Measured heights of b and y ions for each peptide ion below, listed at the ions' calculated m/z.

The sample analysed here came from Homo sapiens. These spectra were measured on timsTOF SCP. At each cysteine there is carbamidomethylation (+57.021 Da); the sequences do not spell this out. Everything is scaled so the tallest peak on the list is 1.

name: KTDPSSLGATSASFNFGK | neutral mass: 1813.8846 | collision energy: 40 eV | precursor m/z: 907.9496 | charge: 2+
m/e	INTENSITY	ion
345.1768	1.00	b3
1045.5160	0.81	b11
529.2617	0.66	b5
612.3140	0.61	y5
1086.5215	0.57	y11
729.3777	0.53	b7
786.3992	0.43	b8
465.2456	0.42	y4
958.4629	0.42	y9
699.3461	0.34	y6
958.4840	0.31	b10
857.4152	0.30	y8
857.4363	0.18	b9
$$$$

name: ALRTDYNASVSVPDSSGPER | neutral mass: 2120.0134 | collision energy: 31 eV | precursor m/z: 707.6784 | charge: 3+
m/e	INTENSITY	ion
844.3795	1.00	y8
422.6934	0.84	y8 2+
453.2274	0.46	b8 2+
632.2998	0.26	y6
747.3268	0.22	y7
496.7434	0.19	b9 2+
589.7936	0.18	b11 2+
458.2358	0.17	y4
472.2276	0.16	y9 2+
546.2776	0.14	b10 2+
943.4479	0.14	y9
834.4105	0.13	b7
545.2678	0.12	y5
644.3124	0.12	y13 2+
417.7089	0.12	b7 2+
992.4796	0.11	b9
687.8542	0.10	b13 2+
701.3339	0.10	y14 2+
341.2296	0.10	b3
565.2778	0.09	y11 2+
1277.6484	0.09	b12
608.7938	0.08	y12 2+
557.3042	0.08	b5
639.3279	0.08	b12 2+
515.7437	0.07	y10 2+
1030.4800	0.07	y10
745.3677	0.07	b14 2+
1178.5801	0.07	b11
401.2143	0.06	y3
1129.5483	0.06	y11
720.3675	0.05	b6
905.4476	0.05	b8
1091.5480	0.03	b10
832.3997	0.02	b16 2+
1216.5804	0.02	y12
$$$$

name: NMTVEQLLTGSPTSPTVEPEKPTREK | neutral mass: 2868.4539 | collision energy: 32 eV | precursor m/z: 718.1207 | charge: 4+
m/e	INTENSITY	ion
1027.5419	1.00	y19 2+
705.8830	0.70	y12 2+
920.4760	0.70	y17 2+
630.3569	0.67	y5
848.4492	0.58	y15 2+
970.9998	0.55	y18 2+
929.4761	0.33	b8
816.3920	0.30	b7
347.1384	0.14	b3
$$$$

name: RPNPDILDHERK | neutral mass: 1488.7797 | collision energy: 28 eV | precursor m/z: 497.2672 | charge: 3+
m/e	INTENSITY	ion
342.6748	1.00	y5 2+
594.2938	0.95	b10 2+
368.2041	0.89	b3
797.4265	0.78	y6
921.4789	0.65	b8
693.3679	0.62	b6
569.3154	0.56	y4
618.8202	0.49	y10 2+
684.3423	0.49	y5
432.2565	0.40	y3
580.2838	0.26	b5
806.4519	0.23	b7
910.5105	0.21	y7
$$$$

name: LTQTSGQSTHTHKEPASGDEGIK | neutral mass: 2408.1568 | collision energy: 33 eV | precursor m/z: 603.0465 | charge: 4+
m/e	INTENSITY	ion
437.2193	1.00	y9 2+
565.7880	0.59	y11 2+
939.9507	0.43	y18 2+
705.3414	0.42	y7
317.2183	0.40	y3
634.3175	0.37	y12 2+
983.4667	0.37	y19 2+
446.2609	0.36	y4
618.3093	0.36	y6
803.8947	0.34	y15 2+
873.4312	0.34	y9
803.3894	0.32	b8
847.4106	0.29	y16 2+
1033.9905	0.23	y20 2+
776.3785	0.20	y8
561.2878	0.18	y5
1130.5688	0.17	y11
$$$$

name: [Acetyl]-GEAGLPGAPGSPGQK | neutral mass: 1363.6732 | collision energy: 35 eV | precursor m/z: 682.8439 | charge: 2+
m/e	INTENSITY	ion
229.0819	1.00	b2
275.1714	0.95	y2
1090.5164	0.77	b13
470.2245	0.67	b5
1218.5750	0.65	b14
895.4632	0.46	y10
1136.6058	0.34	y13
$$$$

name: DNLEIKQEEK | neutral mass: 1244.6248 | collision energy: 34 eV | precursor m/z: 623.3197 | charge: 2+
m/e	INTENSITY	ion
661.3515	1.00	y5
405.1980	0.80	y3
774.4356	0.77	y6
533.2566	0.76	y4
230.0771	0.75	b2
472.2038	0.67	b4
343.1612	0.66	b3
585.2878	0.66	b5
841.4414	0.57	b7
1016.5623	0.50	y8
713.3828	0.48	b6
1099.5266	0.43	b9
276.1554	0.32	y2
970.4840	0.31	b8
903.4782	0.26	y7
$$$$

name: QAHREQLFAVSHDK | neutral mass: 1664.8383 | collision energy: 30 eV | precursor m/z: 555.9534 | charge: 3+
m/e	INTENSITY	ion
733.8786	1.00	y12 2+
585.2991	0.72	y5
432.2278	0.58	b7 2+
311.6564	0.57	b5 2+
656.3362	0.55	y6
399.1987	0.53	y3
803.4046	0.52	y7
262.1397	0.46	y2
486.2307	0.45	y4
587.2986	0.43	y10 2+
402.2060	0.38	y7 2+
750.3641	0.37	b6
769.3972	0.33	y13 2+
863.4482	0.26	b7
916.4887	0.21	y8
1081.5537	0.20	b9
$$$$

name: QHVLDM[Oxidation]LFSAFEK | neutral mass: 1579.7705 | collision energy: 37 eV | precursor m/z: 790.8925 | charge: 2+
m/e	INTENSITY	ion
593.3042	1.00	b5
423.2238	0.88	y3
365.1932	0.83	b3
581.2930	0.74	y5
853.4236	0.54	b7
728.3614	0.49	y6
494.2609	0.32	y4
1103.5078	0.31	y9
$$$$

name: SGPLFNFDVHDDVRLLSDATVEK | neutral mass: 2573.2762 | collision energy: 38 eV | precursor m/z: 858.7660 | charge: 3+
m/e	INTENSITY	ion
913.4652	1.00	b16 2+
906.4603	0.99	y16 2+
615.8563	0.97	y11 2+
566.3220	0.95	y10 2+
547.3086	0.93	y5
502.2660	0.88	b5
856.9232	0.85	b15 2+
476.2715	0.83	y4
1037.0160	0.83	y18 2+
355.1976	0.80	b4
848.9468	0.80	y15 2+
763.3774	0.69	b7
1100.5371	0.59	b20 2+
799.4127	0.58	y14 2+
616.3090	0.57	b6
242.1135	0.54	b3
1114.5316	0.50	b10
1344.5854	0.40	b12
1014.4947	0.35	b18 2+
$$$$